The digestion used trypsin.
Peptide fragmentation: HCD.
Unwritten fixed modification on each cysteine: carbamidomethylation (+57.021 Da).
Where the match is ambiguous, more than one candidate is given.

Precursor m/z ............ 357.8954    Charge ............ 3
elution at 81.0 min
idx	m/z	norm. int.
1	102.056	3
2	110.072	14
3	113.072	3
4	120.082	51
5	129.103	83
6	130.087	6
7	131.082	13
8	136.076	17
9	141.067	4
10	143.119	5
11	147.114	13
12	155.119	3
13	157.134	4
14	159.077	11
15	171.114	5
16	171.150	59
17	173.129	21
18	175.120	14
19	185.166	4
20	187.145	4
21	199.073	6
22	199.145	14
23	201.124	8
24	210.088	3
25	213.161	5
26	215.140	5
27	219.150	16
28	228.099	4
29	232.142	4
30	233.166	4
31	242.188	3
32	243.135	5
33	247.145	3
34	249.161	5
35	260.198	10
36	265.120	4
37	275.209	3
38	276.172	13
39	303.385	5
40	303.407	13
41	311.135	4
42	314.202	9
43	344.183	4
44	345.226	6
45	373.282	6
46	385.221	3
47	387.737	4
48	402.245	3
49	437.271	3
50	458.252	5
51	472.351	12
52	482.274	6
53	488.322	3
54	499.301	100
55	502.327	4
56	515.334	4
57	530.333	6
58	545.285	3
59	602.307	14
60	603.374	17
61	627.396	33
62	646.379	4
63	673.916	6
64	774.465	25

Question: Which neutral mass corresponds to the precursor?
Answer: The neutral mass is 1070.664 Da, from (m/z − 1.00728) × 3.

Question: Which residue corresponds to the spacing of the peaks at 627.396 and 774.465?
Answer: Measured gap 147.069 versus residue mass 147.068: a match to phenylalanine (F).

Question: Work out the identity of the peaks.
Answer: 175.12 y1 | 402.25 y3 | 499.30 y4 | 627.40 y5 | 314.20 y5²⁺ | 774.47 y6 | 387.74 y6²⁺ | 437.27 y7²⁺ | 199.15 b2 | 385.22 y3-NH3 | 482.27 y4-NH3 | 171.15 a2 | 219.15 internal VF-CO | 247.15 internal VF | 276.17 internal FK | 120.08 F immonium

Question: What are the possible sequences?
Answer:
#1 VVVFKPNLR - 99%

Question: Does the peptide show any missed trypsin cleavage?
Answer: None.

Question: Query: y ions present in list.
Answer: y1, y3, y4, y5, y6 and y7.

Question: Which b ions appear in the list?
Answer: b2.